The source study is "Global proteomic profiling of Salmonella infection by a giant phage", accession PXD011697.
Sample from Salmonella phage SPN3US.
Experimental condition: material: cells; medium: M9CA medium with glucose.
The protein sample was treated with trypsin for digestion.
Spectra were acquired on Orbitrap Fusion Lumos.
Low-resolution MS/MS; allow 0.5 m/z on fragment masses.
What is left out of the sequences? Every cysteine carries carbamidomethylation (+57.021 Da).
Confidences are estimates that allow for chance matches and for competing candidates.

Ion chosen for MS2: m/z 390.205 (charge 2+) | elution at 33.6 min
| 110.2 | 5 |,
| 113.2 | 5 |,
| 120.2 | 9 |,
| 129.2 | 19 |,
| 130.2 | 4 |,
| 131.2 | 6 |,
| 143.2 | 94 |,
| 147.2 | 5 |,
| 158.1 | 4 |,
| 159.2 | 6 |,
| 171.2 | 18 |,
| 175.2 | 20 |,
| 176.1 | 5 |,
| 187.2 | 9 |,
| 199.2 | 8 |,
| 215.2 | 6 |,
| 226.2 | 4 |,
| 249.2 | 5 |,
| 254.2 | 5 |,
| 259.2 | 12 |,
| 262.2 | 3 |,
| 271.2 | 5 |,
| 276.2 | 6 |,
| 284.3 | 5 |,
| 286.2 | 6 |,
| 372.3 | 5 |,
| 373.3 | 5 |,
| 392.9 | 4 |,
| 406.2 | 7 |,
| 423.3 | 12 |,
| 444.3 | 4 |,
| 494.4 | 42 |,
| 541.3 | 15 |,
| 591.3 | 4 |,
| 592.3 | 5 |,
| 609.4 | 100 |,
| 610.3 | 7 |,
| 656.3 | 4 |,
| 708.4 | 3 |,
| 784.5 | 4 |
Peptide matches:
* AVDAFTR [confident]
PTMs: none
Chemical formula: C34H54N10O11
Explained intensity: 71%
Bonds covered: 6 of 6
Assignments: y1 (175.2) | y2 (276.2) | y3 (423.3) | y4 (494.4) | y5 (609.4) | y6 (708.4) | b2 (171.2) | b3 (286.2) | y1-NH3 (158.1) | y2-NH3 (259.2) | y3-NH3 (406.2) | y5-H2O (591.3) | y5-NH3 (592.3) | a2 (143.2) | imm F (120.2) | y5 isotope (610.3)